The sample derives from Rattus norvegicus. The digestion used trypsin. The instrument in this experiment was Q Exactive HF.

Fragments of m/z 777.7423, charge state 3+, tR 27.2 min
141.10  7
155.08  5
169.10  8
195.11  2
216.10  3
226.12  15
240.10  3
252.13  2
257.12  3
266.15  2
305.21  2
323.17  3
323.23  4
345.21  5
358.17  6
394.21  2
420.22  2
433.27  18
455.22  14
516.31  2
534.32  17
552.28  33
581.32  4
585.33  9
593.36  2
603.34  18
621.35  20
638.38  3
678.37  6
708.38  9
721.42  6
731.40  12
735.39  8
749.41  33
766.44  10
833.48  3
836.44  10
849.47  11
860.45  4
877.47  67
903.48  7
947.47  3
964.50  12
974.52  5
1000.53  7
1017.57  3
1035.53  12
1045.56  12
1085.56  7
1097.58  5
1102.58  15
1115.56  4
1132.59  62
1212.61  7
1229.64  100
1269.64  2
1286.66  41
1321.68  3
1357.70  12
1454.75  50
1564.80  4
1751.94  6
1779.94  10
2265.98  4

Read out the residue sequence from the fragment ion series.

Precursor m/z 777.7423, charge 3+, neutral mass 2330.205 Da.

For the y series, read from the C-terminus and start from water plus a proton (19.018):
y(n) 358.17: +339.15 = a gap of unknown composition
y(n) 455.22: +97.05 = P
y(n) 552.28: +97.06 = P
y(n) 708.38: +156.10 = R
y(n) 836.44: +128.06 = Q
y(n) 964.50: +128.06 = Q
y(n) 1035.53: +71.03 = A
y(n) 1132.59: +97.06 = P
y(n) 1229.64: +97.05 = P
y(n) 1286.66: +57.02 = G
y(n) 1357.70: +71.04 = A
y(n) 1454.75: +97.05 = P
Last y ion to whole peptide (MH+): 876.46 = a gap of unknown composition

Starting from a proton (1.007), the b series reads from the N-terminus:
b1 433.27: +432.26 = Q with the terminal +304.21
b2 534.32: +101.05 = T
b3 621.35: +87.03 = S
b4 749.41: +128.06 = Q
b5 877.47: +128.06 = Q
b6 974.52: +97.05 = P
b7 1045.56: +71.04 = A
b8 1102.58: +57.02 = G
b(n) 1779.94: +677.36 = a gap of unknown composition

Putting the steps together: [TMTpro]-QTSQQPAGPPAQQRPP[339.15 Da]. This is not a full sequence.

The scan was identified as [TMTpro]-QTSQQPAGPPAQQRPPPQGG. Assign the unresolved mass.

The gap of 339.15 is PQGG, calculated 339.154.
Calculated mass 2330.205 Da; observed 2330.205 Da.

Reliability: 0.99
Fragment matches:
  358.17 y4
  455.22 y5
  552.28 y6
  708.38 y7
  836.44 y8
  964.50 y9
  1035.53 y10
  1132.59 y11
  1229.64 y12
  1286.66 y13
  1357.70 y14
  1454.75 y15
  433.27 b1
  534.32 b2
  621.35 b3
  749.41 b4
  877.47 b5
  974.52 b6
  1045.56 b7
  1102.58 b8
  1779.94 b14
  947.47 y9-NH3
  1115.56 y11-NH3
  1212.61 y12-NH3
  1269.64 y13-NH3
  516.31 b2-H2O
  603.34 b3-H2O
  731.40 b4-H2O
  860.45 b5-NH3
  1085.56 b8-NH3
  593.36 a3
  721.42 a4
  849.47 a5
  1017.57 a7
  1751.94 a14
  141.10 internal PA-CO
  155.08 internal GP
  169.10 internal PA
  195.11 internal PP
  216.10 internal SQ
  226.12 internal QP
  252.13 internal GPP
  257.12 internal QQ
  266.15 internal PPA
  323.17 internal PPQ
  394.21 internal PPAQ
  420.22 internal PPPQ
  581.32 internal PAQQR
  678.37 internal PPAQQR
  305.21 whole tag